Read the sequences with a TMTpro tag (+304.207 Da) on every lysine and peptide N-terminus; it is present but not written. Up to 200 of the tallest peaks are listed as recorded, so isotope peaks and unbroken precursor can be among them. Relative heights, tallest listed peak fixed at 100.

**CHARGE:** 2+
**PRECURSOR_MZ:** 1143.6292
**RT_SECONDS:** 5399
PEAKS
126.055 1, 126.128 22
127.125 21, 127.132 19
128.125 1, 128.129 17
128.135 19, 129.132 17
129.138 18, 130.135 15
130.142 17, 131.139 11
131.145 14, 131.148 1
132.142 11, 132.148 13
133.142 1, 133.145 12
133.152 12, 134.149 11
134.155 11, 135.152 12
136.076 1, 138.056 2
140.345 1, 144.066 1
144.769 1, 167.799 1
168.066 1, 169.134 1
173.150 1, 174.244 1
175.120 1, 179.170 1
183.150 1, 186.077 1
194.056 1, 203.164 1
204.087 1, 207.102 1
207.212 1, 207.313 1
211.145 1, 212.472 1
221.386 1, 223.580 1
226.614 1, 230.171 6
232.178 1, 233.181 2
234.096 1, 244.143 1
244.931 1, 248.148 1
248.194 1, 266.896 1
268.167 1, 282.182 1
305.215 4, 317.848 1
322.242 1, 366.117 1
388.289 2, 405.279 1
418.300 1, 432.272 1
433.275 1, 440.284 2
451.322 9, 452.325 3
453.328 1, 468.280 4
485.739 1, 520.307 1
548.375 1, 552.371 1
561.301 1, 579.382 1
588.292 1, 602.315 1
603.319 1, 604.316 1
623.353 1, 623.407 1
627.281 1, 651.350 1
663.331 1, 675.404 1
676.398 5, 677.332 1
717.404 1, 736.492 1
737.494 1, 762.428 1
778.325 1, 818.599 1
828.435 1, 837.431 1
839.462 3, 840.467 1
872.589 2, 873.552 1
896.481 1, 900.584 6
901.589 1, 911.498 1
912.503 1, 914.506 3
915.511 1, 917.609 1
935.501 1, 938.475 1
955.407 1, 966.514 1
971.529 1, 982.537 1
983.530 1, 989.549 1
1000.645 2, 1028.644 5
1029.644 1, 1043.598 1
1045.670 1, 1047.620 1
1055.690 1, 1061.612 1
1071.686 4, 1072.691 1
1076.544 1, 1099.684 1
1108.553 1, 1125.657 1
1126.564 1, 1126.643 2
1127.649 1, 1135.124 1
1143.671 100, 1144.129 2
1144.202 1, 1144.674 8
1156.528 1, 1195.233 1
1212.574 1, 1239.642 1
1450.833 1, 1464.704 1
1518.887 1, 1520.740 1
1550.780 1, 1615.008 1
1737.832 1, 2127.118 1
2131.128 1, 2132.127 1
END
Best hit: QSMWTSTISSHLATK (confidence 0.99)
Chemical formula: C88[13C]14H166N22[15N]4O30S
Precursor error: +4.5 ppm
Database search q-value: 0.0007
Protein: Dihydropteridine reductase (Qdpr, Q8BVI4)
Protein positions: 107-121
Organism: Mus musculus
Observed mass: 2285.244 Da
Fragment ions:
mz,ion
451.322,y1
552.371,y2
623.407,y3
736.492,y4
873.552,y5
1047.620,y7
433.275,b1
520.307,b2
651.350,b3
837.431,b4
938.475,b5
1126.564,b7
1239.642,b8
1550.780,b11
1108.553,b7-H2O
405.279,a1
623.353,a3
1135.124,prec-NH3++
305.215,tag ion
126.128,reporter ion
127.125,reporter ion
127.132,reporter ion
128.125,reporter ion
128.129,reporter ion
128.135,reporter ion
129.132,reporter ion
129.138,reporter ion
130.135,reporter ion
130.142,reporter ion
131.139,reporter ion
131.145,reporter ion
131.148,reporter ion
132.142,reporter ion
132.148,reporter ion
133.142,reporter ion
133.145,reporter ion
133.152,reporter ion
134.149,reporter ion
134.155,reporter ion
135.152,reporter ion
452.325,y1 13C
453.328,y1 13C2
737.494,y4 13C

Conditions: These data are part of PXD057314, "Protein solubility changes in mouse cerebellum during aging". Sample: Mus musculus. Experimental condition: run type: fraction series; material: cerebellum; fraction: 30. Protein cleavage by trypsin. Acquisition details: instrument Orbitrap Exploris 480, fragmentation HCD.